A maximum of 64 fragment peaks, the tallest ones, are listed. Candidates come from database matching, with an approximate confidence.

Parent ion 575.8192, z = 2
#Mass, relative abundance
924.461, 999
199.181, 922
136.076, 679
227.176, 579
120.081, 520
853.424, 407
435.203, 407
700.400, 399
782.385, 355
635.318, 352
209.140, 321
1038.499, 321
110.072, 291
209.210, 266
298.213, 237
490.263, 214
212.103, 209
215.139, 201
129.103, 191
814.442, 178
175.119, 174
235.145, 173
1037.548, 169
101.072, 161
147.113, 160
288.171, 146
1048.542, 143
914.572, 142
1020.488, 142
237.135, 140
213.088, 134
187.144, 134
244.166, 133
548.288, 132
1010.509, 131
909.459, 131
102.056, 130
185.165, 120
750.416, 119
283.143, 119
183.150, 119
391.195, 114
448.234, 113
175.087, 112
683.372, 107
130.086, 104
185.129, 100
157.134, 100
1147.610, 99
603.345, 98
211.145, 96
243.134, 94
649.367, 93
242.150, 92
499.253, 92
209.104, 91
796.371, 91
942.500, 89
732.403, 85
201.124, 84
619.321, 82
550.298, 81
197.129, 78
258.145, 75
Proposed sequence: ILAAFSIC(+57.02)QK
Conf.: high
Intensity explained: 47% | Source protein: Oxidized low-density lipoprotein receptor 1 (OLR1, P78380) | Residues: 257-266 | Precursor neutral mass: 1149.624 Da | Order taken from the database: C8-Q9
Marked peaks:
101.072 → Imm-Q
120.081 → Imm-F
129.103 → y1-18
130.086 → y1-17
147.113 → y1
157.134 → int(LA-28)
185.129 → int(LA)
199.181 → a2
201.124 → int(SI)
227.176 → b2
258.145 → y2-17
298.213 → b3
435.203 → y3
548.288 → y4
603.345 → b6
635.318 → y5
782.385 → y6
853.424 → y7
924.461 → y8
1037.548 → y9

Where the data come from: The material is from Homo sapiens. Conditions of this sample: material: stimulated saliva; extract: LysC and trypsin digest; method: nano-LC C18 reversed phase, Q Exactive HF, top12 DDA HCD. How were the ions fragmented? By HCD.